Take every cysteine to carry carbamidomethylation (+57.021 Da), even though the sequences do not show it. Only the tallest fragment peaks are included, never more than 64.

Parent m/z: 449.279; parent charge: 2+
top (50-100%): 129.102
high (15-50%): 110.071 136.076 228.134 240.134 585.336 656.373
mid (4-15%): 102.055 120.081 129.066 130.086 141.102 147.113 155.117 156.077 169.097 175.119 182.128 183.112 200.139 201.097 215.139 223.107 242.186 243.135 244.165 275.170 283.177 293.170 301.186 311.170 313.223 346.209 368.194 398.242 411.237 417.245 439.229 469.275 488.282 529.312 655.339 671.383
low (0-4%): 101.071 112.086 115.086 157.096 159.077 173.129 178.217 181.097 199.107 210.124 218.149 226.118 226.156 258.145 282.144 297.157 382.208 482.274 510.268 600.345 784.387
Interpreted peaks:
y1: 147.113
y2: 218.149
y3: 275.170
y4: 346.209
y5: 417.245
y6: 488.282
y7: 585.336
y7++: 293.170
y8: 656.373
b2: 242.186
b3: 313.223
y1-H2O: 129.102
y1-NH3: 130.086
y2-H2O: 200.139
y3-NH3: 258.145
APA internal: 240.134
APAA internal: 311.170
PAAAG internal: 368.194
PAAAGA internal: 439.229
Top hit: LKAPAAAGAK
Probability correct: 99%
Chemical formula: C40H72N12O11
Calculated mass: 896.5444 Da
Cleavages seen: 8 of 9
Neutral mass: 896.543 Da

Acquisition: Recorded for this sample: run type: standard. The fragmentation method was HCD. Sample: chemically synthesised peptides.